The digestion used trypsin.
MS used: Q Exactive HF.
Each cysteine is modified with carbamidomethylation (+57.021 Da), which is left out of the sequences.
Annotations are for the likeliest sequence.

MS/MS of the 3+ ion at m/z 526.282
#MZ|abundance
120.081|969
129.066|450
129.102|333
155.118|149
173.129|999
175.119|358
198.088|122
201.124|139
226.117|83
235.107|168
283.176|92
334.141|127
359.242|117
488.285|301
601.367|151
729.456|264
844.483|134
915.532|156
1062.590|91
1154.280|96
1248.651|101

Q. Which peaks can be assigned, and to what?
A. 120.08 (F immonium), 129.07 (b2), 173.13 (int SI-CO), 175.12 (y1), 198.09 (b3-H2O), 201.12 (int SI), 334.14 (int ADF), 359.24 (y3), 488.29 (y4), 601.37 (y5), 729.46 (y6), 844.48 (y7), 915.53 (y8), 1062.59 (y9), 1248.65 (y11)

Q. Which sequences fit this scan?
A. GASIADFADKLEALR, 99%

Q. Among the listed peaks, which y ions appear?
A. y1, y3, y4, y5, y6, y7, y8, y9 and y11.